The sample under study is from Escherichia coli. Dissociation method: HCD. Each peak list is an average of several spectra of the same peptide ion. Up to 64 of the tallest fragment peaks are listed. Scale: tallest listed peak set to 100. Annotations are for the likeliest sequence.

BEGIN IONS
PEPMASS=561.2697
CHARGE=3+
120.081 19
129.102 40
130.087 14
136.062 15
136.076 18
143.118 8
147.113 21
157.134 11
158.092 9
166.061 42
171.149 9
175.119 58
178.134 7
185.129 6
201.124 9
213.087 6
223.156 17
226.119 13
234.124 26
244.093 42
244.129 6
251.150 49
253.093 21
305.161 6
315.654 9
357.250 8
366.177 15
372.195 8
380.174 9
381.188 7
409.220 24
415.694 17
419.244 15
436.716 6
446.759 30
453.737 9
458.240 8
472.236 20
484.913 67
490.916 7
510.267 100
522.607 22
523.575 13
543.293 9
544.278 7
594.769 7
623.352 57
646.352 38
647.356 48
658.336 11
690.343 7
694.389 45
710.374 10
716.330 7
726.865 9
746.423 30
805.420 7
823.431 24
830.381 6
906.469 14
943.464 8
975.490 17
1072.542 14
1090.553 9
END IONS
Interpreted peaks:
175.119 y1 +R
409.220 y3 +SF
510.267 y4 +T
623.352 y5 +I
694.389 y6 +A
823.431 y7 +E
594.769 y10(2+) +PST[+79.9663]
716.330 y12(2+) +DK
523.575 y13(3+) +H
251.150 b2 +IH
366.177 b3 +D
158.092 y1-NH3
305.161 y2-NH3
805.420 y7-H2O
906.469 y8-H3PO4
453.737 y8-H3PO4(2+)
1090.553 y10-H3PO4
223.156 a2
381.188 internal HDK
120.081 immonium F
Likeliest peptide: IHDKPST[+79.9663]EAITSFR - medium; IHDKPS[+79.9663]TEAITSFR - very low
The fragments leave the site open.
Species: Escherichia coli